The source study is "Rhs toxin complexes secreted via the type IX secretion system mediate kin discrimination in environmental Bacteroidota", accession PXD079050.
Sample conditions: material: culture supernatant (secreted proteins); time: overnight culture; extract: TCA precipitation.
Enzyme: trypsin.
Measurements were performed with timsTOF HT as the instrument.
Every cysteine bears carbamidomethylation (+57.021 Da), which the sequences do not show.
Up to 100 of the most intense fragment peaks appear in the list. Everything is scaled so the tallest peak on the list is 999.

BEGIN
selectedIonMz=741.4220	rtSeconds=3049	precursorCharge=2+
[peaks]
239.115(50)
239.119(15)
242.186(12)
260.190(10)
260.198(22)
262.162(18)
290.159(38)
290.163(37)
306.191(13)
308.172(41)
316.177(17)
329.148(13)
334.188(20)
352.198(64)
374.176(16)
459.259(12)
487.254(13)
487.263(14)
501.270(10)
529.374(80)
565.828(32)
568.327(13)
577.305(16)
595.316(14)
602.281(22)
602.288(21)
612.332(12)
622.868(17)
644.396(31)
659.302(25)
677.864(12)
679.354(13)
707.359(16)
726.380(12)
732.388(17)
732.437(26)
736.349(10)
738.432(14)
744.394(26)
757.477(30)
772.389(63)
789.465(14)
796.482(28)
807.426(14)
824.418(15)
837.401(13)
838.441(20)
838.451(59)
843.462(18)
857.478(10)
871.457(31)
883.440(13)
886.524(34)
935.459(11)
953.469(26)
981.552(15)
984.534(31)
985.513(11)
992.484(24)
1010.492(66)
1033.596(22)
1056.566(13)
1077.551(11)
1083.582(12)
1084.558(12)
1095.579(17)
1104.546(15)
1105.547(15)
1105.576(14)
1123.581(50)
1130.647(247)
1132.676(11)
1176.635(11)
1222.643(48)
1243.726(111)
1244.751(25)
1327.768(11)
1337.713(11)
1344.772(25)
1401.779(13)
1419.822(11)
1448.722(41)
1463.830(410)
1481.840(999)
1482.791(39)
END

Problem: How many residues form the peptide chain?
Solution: 13 residues long.

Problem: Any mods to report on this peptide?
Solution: No, nothing to report.

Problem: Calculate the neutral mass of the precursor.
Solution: First m/z − 1.00728, then × 2: 1480.829 Da.

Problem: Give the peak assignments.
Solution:
260.198 → y2
529.374 → y5
644.396 → y6
757.477 → y7
886.524 → y8
1033.596 → y9
1130.647 → y10
565.828 → y10++
1243.726 → y11
1344.772 → y12
239.115 → b2
352.198 → b3
838.441 → b7
953.469 → b8
1010.492 → b9
1123.581 → b10
1222.643 → b11
242.186 → y2-H2O
1327.768 → y12-NH3
334.188 → b3-H2O
707.359 → b6-H2O
935.459 → b8-H2O
992.484 → b9-H2O
1105.576 → b10-H2O
1095.579 → a10
1481.840 → precursor
459.259 → int TLPF
487.254 → int LPFE
602.281 → int PFEID
659.302 → int PFEIDG

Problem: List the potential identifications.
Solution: HTLPFEIDGIVLK (0.99)

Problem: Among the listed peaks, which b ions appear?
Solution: b2, b3, b7, b8, b9, b10 and b11.

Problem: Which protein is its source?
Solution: DNA ligase (ligA, A0A3M7LBL1), residues 274 to 286.